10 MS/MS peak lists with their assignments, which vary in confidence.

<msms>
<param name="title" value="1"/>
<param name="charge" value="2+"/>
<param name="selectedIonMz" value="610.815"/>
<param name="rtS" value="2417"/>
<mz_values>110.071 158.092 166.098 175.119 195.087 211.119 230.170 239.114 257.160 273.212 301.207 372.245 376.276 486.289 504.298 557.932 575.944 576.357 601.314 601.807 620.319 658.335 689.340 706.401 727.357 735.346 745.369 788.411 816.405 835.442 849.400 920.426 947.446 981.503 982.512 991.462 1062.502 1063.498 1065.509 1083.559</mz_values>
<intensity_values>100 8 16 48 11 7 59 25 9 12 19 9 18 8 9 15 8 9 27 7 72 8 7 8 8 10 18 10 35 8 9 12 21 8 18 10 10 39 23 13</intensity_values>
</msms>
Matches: {"[TMT6plex]-AANN[Deamidated]GSAMVR": "99%"}
Matched intensity: 52%; Species: Homo sapiens; Precursor neutral mass: 1219.615 Da
Fragment annotation: 175.12 -> y1, 620.32 -> y6, 735.35 -> y7, 920.43 -> y9, 301.21 -> b1, 372.25 -> b2, 486.29 -> b3, 601.31 -> b4, 658.34 -> b5, 745.37 -> b6, 816.41 -> b7, 947.45 -> b8, 158.09 -> y1-17, 257.16 -> y2-17, 727.36 -> b6-18, 273.21 -> a1, 788.41 -> a7, 601.81 -> precursor-18(2+), 230.17 -> cleaved tag

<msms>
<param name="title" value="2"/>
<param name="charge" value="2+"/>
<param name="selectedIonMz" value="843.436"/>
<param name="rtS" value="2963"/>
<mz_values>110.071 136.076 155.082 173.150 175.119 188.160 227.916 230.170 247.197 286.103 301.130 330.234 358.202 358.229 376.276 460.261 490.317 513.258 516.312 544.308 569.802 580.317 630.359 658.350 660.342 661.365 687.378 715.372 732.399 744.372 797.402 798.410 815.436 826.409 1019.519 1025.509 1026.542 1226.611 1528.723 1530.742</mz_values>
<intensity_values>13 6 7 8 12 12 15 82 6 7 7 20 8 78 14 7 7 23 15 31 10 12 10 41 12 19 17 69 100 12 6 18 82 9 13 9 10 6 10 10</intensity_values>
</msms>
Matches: {"[TMT6plex]-ETAEHLDLAGASSR": "80%"}
Precursor neutral mass: 1684.857 Da
Fragment annotation: 175.12 -> y1, 661.37 -> y7, 1026.54 -> y10, 1226.61 -> y12, 460.26 -> b2, 660.34 -> b4, 797.40 -> b5, 1025.51 -> b7, 513.26 -> b7(2+), 569.80 -> b8(2+), 110.07 -> immonium H, 230.17 -> cleaved tag

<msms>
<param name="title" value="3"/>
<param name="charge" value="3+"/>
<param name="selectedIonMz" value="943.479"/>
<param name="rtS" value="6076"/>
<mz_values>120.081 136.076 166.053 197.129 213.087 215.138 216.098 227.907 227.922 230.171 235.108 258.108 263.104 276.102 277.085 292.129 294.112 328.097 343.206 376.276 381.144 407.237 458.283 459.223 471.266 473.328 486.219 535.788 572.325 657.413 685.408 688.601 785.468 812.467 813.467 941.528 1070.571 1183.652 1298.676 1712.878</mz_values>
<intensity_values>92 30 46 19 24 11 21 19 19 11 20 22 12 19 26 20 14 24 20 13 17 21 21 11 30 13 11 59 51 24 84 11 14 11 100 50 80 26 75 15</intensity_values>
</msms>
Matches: {"[TMT6plex]-LDNLQQEIDFLTALYQAELSQM[Oxidation]": "99%"}
Matched intensity: 76%; Species: Homo sapiens; Precursor neutral mass: 2827.415 Da
Fragment annotation: 166.05 -> y1, 294.11 -> y2, 381.14 -> y3, 458.28 -> b2, 572.33 -> b3, 685.41 -> b4, 813.47 -> b5, 941.53 -> b6, 1070.57 -> b7, 1183.65 -> b8, 1298.68 -> b9, 276.10 -> y2-18, 277.09 -> y2-17, 657.41 -> a4, 785.47 -> a5, 197.13 -> int LT-18, 215.14 -> int LT, 216.10 -> int SQ, 235.11 -> int DF-28, 258.11 -> int QE, 263.10 -> int DF, 292.13 -> int YQ, 486.22 -> int QEID, 120.08 -> immonium F, 136.08 -> immonium Y, 230.17 -> cleaved tag

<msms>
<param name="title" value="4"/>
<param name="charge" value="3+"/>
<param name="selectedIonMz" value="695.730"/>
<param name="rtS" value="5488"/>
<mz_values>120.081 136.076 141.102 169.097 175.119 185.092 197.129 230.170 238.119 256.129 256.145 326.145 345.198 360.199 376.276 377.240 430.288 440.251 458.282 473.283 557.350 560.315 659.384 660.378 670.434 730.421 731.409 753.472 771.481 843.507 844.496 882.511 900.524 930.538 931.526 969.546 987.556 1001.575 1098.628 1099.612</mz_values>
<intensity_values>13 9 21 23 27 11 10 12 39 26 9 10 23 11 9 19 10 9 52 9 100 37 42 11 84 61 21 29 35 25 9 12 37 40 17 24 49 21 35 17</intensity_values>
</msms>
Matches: {"[TMT6plex]-DIVLTQ[Deamidated]SPASLAVSLGQR": "99%"}
Matched intensity: 85%; Precursor neutral mass: 2084.168 Da
Fragment annotation: 175.12 -> y1, 360.20 -> y3, 473.28 -> y4, 560.32 -> y5, 659.38 -> y6, 730.42 -> y7, 843.51 -> y8, 930.54 -> y9, 1001.58 -> y10, 1098.63 -> y11, 345.20 -> b1, 458.28 -> b2, 557.35 -> b3, 670.43 -> b4, 771.48 -> b5, 900.52 -> b6, 987.56 -> b7, 753.47 -> b5-18, 882.51 -> b6-18, 969.55 -> b7-18, 430.29 -> a2, 141.10 -> int PA-28, 169.10 -> int PA, 185.09 -> int SP, 238.12 -> int SPA-18, 256.13 -> int SPA, 440.25 -> int PASLA, 230.17 -> cleaved tag

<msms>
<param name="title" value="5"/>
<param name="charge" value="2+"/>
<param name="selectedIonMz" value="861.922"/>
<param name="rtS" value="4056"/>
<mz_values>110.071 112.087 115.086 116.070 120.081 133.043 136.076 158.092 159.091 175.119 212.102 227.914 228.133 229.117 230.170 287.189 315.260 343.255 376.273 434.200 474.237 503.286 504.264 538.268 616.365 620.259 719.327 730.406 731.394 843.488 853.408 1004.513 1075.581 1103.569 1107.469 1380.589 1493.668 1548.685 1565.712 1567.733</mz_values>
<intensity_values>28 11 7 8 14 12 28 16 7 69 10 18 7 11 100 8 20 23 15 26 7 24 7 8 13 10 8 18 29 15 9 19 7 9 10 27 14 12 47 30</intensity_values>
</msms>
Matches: {"[TMT6plex]-LC[Carbamidomethyl]LN[Deamidated]IC[Carbamidomethyl]VGESGDR": "95%"}
Matched intensity: 60%; Species: Homo sapiens; Precursor neutral mass: 1721.829 Da
Fragment annotation: 175.12 -> y1, 434.20 -> y4, 620.26 -> y6, 719.33 -> y7, 1107.47 -> y10, 1380.59 -> y12, 343.26 -> b1, 503.29 -> b2, 616.37 -> b3, 731.39 -> b4, 1004.51 -> b6, 1103.57 -> b7, 158.09 -> y1-17, 315.26 -> a1, 1075.58 -> a7, 853.41 -> precursor-17(2+), 229.12 -> int LN[Deamidated], 112.09 -> immonium R-17, 133.04 -> immonium C(cam), 230.17 -> cleaved tag

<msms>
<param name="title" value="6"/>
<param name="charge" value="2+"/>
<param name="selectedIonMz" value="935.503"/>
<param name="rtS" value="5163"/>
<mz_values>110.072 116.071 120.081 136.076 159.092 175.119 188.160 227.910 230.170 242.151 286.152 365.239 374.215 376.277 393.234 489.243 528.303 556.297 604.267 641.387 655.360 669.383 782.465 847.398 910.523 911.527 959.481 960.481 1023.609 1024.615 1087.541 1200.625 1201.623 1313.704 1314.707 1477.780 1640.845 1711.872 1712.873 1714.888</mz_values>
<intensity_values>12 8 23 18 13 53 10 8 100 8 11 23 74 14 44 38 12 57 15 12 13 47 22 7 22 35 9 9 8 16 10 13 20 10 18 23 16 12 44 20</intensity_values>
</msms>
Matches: {"[TMT6plex]-YYLIQLLEDDAQR via the M+1 peak": "99%"}
Matched intensity: 78%; Species: Homo sapiens; Precursor neutral mass: 1868.991 Da (M+1 peak)
Fragment annotation: 175.12 -> y1, 374.22 -> y3, 489.24 -> y4, 604.27 -> y5, 959.48 -> y8, 1087.54 -> y9, 1200.63 -> y10, 1313.70 -> y11, 393.23 -> b1, 556.30 -> b2, 669.38 -> b3, 782.47 -> b4, 910.52 -> b5, 1023.61 -> b6, 286.15 -> y2-17, 1477.78 -> b10-18, 365.24 -> a1, 528.30 -> a2, 641.39 -> a3, 242.15 -> int IQ, 136.08 -> immonium Y, 230.17 -> cleaved tag, 911.53 -> b5 iso1, 960.48 -> y8 iso1, 1024.62 -> b6 iso1, 1201.62 -> y10 iso1, 1314.71 -> y11 iso1

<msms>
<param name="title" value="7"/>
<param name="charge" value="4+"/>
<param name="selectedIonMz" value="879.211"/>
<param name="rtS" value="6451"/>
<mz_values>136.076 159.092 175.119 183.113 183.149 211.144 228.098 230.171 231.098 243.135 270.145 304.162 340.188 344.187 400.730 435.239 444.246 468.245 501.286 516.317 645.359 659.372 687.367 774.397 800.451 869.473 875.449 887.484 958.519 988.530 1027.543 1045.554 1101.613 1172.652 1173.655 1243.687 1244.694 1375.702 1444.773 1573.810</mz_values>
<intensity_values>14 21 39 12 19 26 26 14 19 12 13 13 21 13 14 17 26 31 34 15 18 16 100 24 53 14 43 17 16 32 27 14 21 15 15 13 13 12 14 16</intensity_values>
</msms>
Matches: {"[TMT6plex]-SPSWISASVTEPLEQVEAEAALLTEEVLER via the M+1 peak": "99%"}
Matched intensity: 80%; Species: Homo sapiens; Precursor neutral mass: 3512.815 Da (M+1 peak)
Fragment annotation: 175.12 -> y1, 304.16 -> y2, 516.32 -> y4, 645.36 -> y5, 774.40 -> y6, 875.45 -> y7, 988.53 -> y8, 1101.61 -> y9, 1172.65 -> y10, 1243.69 -> y11, 501.29 -> b3, 687.37 -> b4, 800.45 -> b5, 887.48 -> b6, 958.52 -> b7, 1045.55 -> b8, 869.47 -> b6-18, 1027.54 -> b8-18, 659.37 -> a4, 183.15 -> int PL-28, 211.14 -> int PL, 231.10 -> int TE, 243.14 -> int LE, 340.19 -> int EPL, 468.25 -> int PLEQ, 159.09 -> immonium W, 230.17 -> cleaved tag, 1173.66 -> y10 iso1, 1244.69 -> y11 iso1

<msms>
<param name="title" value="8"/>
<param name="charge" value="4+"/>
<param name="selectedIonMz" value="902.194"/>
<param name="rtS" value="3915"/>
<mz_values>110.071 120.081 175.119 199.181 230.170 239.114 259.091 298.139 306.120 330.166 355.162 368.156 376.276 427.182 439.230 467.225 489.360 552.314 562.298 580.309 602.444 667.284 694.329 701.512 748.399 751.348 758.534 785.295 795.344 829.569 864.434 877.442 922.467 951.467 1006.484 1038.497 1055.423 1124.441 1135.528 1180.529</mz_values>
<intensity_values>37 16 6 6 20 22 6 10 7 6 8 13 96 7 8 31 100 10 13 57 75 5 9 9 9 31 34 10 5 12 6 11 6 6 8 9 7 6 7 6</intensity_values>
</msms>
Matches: {"HTEVLPAEEENDSLGADGTHGAGAMESAAGVLIK[TMT6plex]": "90%"}
Matched intensity: 80%; Species: Homo sapiens; Precursor neutral mass: 3604.747 Da
Fragment annotation: 376.28 -> y1, 489.36 -> y2, 602.44 -> y3, 701.51 -> y4, 758.53 -> y5, 829.57 -> y6, 239.11 -> b2, 368.16 -> b3, 467.23 -> b4, 580.31 -> b5, 748.40 -> b7, 877.44 -> b8, 1006.48 -> b9, 1135.53 -> b10, 562.30 -> b5-18, 439.23 -> a4, 552.31 -> a5, 259.09 -> int EE, 298.14 -> int PAE, 330.17 -> int TEV, 427.18 -> int PAEE, 110.07 -> immonium H, 230.17 -> cleaved tag

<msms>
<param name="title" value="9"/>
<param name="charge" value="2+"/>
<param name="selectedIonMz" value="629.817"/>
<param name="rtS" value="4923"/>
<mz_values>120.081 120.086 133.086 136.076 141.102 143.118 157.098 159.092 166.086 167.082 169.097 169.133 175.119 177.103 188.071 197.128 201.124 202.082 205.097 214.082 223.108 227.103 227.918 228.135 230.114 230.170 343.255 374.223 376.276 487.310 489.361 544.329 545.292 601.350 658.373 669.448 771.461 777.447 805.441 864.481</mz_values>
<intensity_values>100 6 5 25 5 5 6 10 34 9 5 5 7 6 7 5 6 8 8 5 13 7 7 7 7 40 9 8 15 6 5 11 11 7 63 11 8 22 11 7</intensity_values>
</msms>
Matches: {"[TMT6plex]-GSLGGGFSSGGF": "99%"}
Matched intensity: 64%; Species: Homo sapiens; Precursor neutral mass: 1257.619 Da
Fragment annotation: 166.09 -> y1, 223.11 -> y2, 374.22 -> b2, 487.31 -> b3, 544.33 -> b4, 601.35 -> b5, 658.37 -> b6, 805.44 -> b7, 205.10 -> y2-18, 777.45 -> a7, 201.12 -> int SL, 202.08 -> int SGG, 228.14 -> int LGG, 120.08 -> immonium F, 230.17 -> cleaved tag

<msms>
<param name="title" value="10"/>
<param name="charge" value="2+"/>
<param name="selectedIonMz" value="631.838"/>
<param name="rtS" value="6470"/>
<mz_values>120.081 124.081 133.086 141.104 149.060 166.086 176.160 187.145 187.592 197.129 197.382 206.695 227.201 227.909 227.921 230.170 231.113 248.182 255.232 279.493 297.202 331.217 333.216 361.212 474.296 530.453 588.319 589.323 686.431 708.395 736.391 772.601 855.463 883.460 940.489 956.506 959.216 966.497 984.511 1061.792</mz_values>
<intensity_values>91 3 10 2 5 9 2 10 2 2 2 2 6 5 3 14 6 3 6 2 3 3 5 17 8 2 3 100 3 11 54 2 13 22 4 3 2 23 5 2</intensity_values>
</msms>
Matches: {"[TMT6plex]-MLDFFTIF": "99%"}
Matched intensity: 79%; Species: Homo sapiens; Precursor neutral mass: 1261.661 Da
Fragment annotation: 166.09 -> y1, 361.21 -> b1, 474.30 -> b2, 589.32 -> b3, 736.39 -> b4, 883.46 -> b5, 984.51 -> b6, 966.50 -> b6-18, 333.22 -> a1, 708.40 -> a4, 855.46 -> a5, 120.08 -> immonium F, 230.17 -> cleaved tag

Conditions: Taxon: Homo sapiens. The sample: strain: HEK293; material: cell lysate; treatment: anti-myc co-immunoprecipitation (PMP22 bait); extract: anti-myc immunoprecipitate; method: TMT 6-plex, MudPIT LC-MS/MS. The digest was prepared with trypsin. Precursors were fragmented using HCD.